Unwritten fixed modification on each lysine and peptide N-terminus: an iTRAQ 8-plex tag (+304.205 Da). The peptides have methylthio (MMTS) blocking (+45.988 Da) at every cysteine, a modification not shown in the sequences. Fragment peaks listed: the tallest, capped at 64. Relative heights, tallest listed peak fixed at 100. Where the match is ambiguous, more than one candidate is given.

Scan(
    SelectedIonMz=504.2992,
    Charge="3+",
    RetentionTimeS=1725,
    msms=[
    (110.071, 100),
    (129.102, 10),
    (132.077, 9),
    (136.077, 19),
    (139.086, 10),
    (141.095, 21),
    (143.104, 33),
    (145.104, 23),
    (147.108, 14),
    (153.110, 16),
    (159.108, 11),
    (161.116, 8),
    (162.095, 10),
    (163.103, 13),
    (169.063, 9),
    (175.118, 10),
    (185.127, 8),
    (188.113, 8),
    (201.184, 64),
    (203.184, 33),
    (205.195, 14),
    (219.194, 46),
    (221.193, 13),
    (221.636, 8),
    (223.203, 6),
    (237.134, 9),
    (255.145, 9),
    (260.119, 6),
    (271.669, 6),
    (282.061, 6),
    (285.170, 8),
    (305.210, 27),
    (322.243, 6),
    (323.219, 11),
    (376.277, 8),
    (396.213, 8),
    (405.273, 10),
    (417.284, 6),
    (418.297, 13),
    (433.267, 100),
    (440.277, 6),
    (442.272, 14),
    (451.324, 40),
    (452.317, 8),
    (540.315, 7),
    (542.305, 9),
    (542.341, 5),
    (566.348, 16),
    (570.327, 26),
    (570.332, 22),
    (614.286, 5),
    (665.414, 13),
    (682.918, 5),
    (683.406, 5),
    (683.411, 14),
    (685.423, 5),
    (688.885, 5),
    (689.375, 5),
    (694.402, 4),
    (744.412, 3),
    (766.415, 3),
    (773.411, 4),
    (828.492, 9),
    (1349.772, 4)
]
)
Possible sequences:
1. QHLYVDK (almost certain)
Chemical formula: C55[13C]14H111N17[15N]2O18
Calculated monoisotopic mass: 1509.8765 Da
Error: -0.5 ppm
Explained intensity: 35%
Bond coverage: 6 of 6
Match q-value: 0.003
Source protein: Succinate--CoA ligase [ADP/GDP-forming] subunit alpha, mitochondrial (SUCLG1, P53597)
Location: 48-54
Protein's organism: Homo sapiens
Measured neutral mass: 1509.876 Da
Residues the ladder does not order: none
Marked peaks: 451.32 is y1 | 566.35 is y2 | 665.41 is y3 | 828.49 is y4 | 433.27 is b1 | 570.33 is b2 | 683.41 is b3 | 405.27 is a1 | 542.34 is a2 | 110.07 is imm(H) | 136.08 is imm(Y)

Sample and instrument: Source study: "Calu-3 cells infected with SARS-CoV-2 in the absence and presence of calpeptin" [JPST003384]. The sample was obtained from Homo sapiens. The sample: strain: Calu-3; material: cells. Proteins were digested with trypsin. MS/MS acquired on TripleTOF 5600.